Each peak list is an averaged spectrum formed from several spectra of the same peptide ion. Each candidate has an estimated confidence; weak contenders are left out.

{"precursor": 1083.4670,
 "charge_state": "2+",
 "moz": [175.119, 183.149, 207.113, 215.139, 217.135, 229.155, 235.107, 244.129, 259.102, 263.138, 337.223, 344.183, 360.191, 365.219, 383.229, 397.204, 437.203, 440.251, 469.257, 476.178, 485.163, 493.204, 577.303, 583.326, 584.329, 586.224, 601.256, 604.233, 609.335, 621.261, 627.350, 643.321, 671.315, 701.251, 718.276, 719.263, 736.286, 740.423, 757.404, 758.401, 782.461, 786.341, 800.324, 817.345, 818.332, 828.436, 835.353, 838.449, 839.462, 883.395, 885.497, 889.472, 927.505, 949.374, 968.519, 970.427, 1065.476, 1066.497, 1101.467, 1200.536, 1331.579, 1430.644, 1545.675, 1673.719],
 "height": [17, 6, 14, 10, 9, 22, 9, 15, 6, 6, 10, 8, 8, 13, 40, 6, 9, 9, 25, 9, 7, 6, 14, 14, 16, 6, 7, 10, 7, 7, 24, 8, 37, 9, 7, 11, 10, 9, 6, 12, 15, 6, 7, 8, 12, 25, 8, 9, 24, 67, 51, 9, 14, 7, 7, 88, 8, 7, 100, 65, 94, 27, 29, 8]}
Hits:
1. SFSGNQDVMVMSPDSDFFR (very strong, 99%)
Elemental formula: C93H136N24O32S2 | Theoretical neutral mass: 2164.9194 Da | Bonds covered: 13 of 18 | Organism: Escherichia coli
Fragment ions:
  175.12 y1
  469.26 y3
  671.32 y5
  786.34 y6
  883.40 y7
  970.43 y8
  1101.47 y9
  1200.54 y10
  1331.58 y11
  1430.64 y12
  1545.68 y13
  1673.72 y14
  235.11 b2
  493.20 b5
  621.26 b6
  736.29 b7
  835.35 b8
  1065.48 b10
  476.18 b5-NH3
  604.23 b6-NH3
  718.28 b7-H2O
  719.26 b7-NH3
  817.35 b8-H2O
  818.33 b8-NH3
  949.37 b9-NH3
  207.11 a2
  259.10 internal SGN
  1066.50 b10+i

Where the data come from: The sample was prepared from Escherichia coli. The experiment used HCD for fragmentation.